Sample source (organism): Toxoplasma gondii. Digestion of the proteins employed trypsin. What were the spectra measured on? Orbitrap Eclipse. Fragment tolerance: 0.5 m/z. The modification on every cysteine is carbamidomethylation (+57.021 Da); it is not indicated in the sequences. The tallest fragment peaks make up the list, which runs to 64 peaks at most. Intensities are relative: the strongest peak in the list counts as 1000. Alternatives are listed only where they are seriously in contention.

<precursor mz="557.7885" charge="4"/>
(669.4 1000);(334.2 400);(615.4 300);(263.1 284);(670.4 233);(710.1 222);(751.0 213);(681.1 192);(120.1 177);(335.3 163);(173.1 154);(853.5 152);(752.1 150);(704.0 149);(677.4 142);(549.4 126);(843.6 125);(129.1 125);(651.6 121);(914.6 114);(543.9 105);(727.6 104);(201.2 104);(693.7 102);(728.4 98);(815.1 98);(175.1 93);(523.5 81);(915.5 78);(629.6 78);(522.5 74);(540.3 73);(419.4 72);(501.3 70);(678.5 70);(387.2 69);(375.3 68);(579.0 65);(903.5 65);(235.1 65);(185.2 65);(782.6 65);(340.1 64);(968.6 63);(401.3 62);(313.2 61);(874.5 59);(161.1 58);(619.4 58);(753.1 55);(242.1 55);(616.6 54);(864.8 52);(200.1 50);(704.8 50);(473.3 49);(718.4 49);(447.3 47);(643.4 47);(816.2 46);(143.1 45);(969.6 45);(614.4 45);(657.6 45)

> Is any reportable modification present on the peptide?
No, none.

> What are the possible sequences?
TSAQLVKDGATLGPHFDDSLR (very high, 99%)

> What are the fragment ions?
710.1	y20+++
751.0	y14++
681.1	y19+++
120.1	F immonium
843.6	b8
543.9	y15+++
693.7	y13++
815.1	y15++
175.1	y1
629.6	y11++
501.3	b5
375.3	y3
579.0	y10++
161.1	a2
242.1	b3-H2O

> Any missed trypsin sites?
n = 1; after K7.